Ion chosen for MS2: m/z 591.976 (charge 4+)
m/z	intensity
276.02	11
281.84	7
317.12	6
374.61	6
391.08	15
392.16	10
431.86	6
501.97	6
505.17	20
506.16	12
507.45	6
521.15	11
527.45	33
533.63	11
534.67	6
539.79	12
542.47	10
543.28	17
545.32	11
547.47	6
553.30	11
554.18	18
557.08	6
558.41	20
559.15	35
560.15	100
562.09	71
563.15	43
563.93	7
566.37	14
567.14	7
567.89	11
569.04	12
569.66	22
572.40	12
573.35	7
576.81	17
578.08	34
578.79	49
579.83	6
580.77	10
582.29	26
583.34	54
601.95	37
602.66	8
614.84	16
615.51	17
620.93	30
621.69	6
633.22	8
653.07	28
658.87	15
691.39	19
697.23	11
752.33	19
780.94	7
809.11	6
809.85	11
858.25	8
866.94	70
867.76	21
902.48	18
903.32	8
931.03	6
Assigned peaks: b_2 or y_2 at 276.02, y_5(2+) at 281.84, y_6(2+) at 317.12, y_3 at 391.08, y_9(2+) at 431.86, y_4 at 505.17, b_13(3+) at 521.15, y_11(2+) at 539.79, y_5-NH3 at 545.32, y_5 at 562.09, prec-H3PO4(4+) at 567.89, y_12(2+) at 583.34, b_16(3+) at 601.95, y_6 at 633.22, b_12(2+) at 752.33, b_13(2+) at 780.94, b_15(2+) at 866.94, b_16(2+) at 902.48, b_17(2+) at 931.03
Sequences that fit:
1) DC(cam)KEEENKS(ph)SSEGGDAGNDTR: tentative, 40%
2) DC(cam)KEEENKSS(ph)SEGGDAGNDTR: speculative, 35%
3) DC(cam)KEEENKSSS(ph)EGGDAGNDTR: speculative, 20%
Observed mass: 2363.875 Da

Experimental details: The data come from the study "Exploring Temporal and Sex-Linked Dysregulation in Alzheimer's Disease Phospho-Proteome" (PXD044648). Biological source: Mus musculus. Recorded for this sample: material: hippocampus; time: 9 months of age; extract: TiO2-enriched phosphopeptides. Digestion was done with trypsin. Which instrument and fragmentation? LTQ Orbitrap Elite and CID. Expect fragment mass errors of up to 0.5 m/z.